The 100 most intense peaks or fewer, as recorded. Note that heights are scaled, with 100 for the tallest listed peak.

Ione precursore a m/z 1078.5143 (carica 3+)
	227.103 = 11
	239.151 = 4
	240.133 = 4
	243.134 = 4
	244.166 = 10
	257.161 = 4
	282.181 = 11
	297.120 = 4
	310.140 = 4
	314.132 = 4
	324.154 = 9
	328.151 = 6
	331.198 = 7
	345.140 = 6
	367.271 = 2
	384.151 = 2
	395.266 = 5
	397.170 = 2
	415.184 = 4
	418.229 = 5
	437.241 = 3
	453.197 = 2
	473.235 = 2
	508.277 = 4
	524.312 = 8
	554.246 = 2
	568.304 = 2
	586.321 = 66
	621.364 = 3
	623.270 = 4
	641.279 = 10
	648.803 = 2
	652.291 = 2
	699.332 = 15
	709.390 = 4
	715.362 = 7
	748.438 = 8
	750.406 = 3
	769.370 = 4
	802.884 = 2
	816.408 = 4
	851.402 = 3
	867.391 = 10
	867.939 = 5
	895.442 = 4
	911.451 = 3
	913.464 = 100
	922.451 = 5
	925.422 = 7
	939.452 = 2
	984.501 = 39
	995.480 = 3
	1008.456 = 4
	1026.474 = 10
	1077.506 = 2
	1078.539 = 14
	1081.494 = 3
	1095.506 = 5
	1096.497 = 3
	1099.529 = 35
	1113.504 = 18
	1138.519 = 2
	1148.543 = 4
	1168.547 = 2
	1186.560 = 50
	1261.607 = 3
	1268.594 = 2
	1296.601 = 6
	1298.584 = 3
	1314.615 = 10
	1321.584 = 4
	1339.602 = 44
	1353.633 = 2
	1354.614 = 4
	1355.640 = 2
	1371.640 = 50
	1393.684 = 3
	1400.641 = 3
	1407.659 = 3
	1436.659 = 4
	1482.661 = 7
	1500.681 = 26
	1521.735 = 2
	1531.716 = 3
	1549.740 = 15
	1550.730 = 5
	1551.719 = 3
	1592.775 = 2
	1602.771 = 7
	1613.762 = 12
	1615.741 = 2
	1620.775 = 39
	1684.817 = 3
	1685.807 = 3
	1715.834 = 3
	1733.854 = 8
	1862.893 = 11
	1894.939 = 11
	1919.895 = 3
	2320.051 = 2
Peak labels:
int(PE)	227.103
int(LE)	243.134
y2	244.166
int(QK)	257.161
int(PLA)	282.181
int(PET-H2O)	310.140
int(PEP)	324.154
int(PET)	328.151
y3	331.198
b3	345.140
int(PLAL)	395.266
int(PETS)	415.184
y4	418.229
int(PEPL)	437.241
int(PEPE)	453.197
b4	473.235
int(PEPLA)	508.277
int(PLALE)	524.312
int(PEPET)	554.246
y6-H2O	568.304
y6	586.321
int(PEPLAL)	621.364
int(PEPETS)	641.279
y13-H2O++	648.803
b6	699.332
y7	715.362
y8	816.408
y9-H2O	895.442
y9	913.464
b8	925.422
y19-NH3++	939.452
y10	984.501
b9-H2O	1008.456
b9	1026.474
b10-H2O	1095.506
y11	1099.529
b10	1113.504
y12-H2O	1168.547
y12	1186.560
y13-H2O	1296.601
y13	1314.615
b12-H2O	1321.584
b12	1339.602
y14-H2O	1353.633
y14-NH3	1354.614
y14	1371.640
b13	1436.659
y15-H2O	1482.661
y15	1500.681
a14	1521.735
b14-H2O	1531.716
b14	1549.740
b14 13C	1550.730
a15	1592.775
b15-H2O	1602.771
y16	1613.762
b15	1620.775
y17	1684.817
y17 13C	1685.807
b16-H2O	1715.834
b16	1733.854
b17	1862.893
y19	1894.939
Proposed sequence: SEQKPEPETSPEPLALEGQSDAPTEPASSPK
Estimated confidence: 0.99
Lower-ranked matches: none close
Molecular formula: C137H217N35O55
Calculated mass: 3232.5259 Da
Mass error: -1.5 ppm
Explained intensity: 85%
Backbone bonds with an ion: 23 of 30
From protein: BTB domain-containing protein (SMACR_07310, A0A8S8ZHR1)
Residues whose order the peaks leave open: S1-Q3, P5-E6, P7-E8, P11-E12, P26-A27, P30-K31

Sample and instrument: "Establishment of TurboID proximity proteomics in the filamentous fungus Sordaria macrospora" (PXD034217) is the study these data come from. Sample source (organism): Sordaria macrospora. Experimental condition: material: mycelium; medium: Sordaria Westergaard's medium with 50 nM biotin and 40 mg/L arginine; time: 4 days growth; treatment: biotin boost 10 µM, 30 min; extract: biotin affinity purification (Strep-Tactin). Enzyme: trypsin. The spectra were recorded on Q Exactive HF. The peak lists were processed by MaxQuant, which moves fragments of known charge to their 1+ m/z.